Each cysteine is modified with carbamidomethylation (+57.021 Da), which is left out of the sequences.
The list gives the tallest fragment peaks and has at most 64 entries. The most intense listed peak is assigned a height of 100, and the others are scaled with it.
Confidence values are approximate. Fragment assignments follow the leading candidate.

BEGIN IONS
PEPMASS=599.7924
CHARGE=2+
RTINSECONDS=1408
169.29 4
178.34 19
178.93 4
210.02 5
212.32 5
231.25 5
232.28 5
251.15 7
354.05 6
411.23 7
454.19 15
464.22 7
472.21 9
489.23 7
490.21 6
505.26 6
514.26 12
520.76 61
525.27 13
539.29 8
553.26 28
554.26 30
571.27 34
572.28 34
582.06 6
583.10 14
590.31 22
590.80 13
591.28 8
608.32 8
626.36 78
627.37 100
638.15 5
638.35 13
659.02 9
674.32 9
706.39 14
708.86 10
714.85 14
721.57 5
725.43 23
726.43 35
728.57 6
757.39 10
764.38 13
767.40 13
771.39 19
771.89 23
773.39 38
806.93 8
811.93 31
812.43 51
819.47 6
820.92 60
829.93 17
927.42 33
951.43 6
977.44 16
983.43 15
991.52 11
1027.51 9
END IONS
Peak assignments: y8^2 at 520.76; y7 at 927.42; y5 at 638.35; y6 at 767.40; p-H2O^2 at 590.80; y4 at 525.27; b6 at 674.32; p-NH3^2 at 591.28; y7^2 at 464.22; y3 at 411.23; b8 at 951.43
Sequence: SALCELNYTK
Estimated probability: 0.99
Chemical formula: C51H83N13O18S
Precursor mass error: +0.2 ppm
Backbone bonds with an ion: 7 of 9
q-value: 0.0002
Source protein: Probable malate:quinone oxidoreductase 1 (mqo1, P65421)
Position in protein: 60-69
Neutral mass: 1197.570 Da
Residues whose order the peaks leave open: S1-A2, T9-K10

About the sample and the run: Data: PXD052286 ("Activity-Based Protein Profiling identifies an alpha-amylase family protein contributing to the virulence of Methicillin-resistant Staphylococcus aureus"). Taxon: Staphylococcus aureus. Sample details: strain: USA300 JE2; material: cells; medium: tryptic soy agar with 100 mM MgCl2; time: 24 h growth; extract: streptavidin enrichment of probe-labelled proteins. Proteins were subjected to digestion with trypsin. Acquired on LTQ Orbitrap with CID.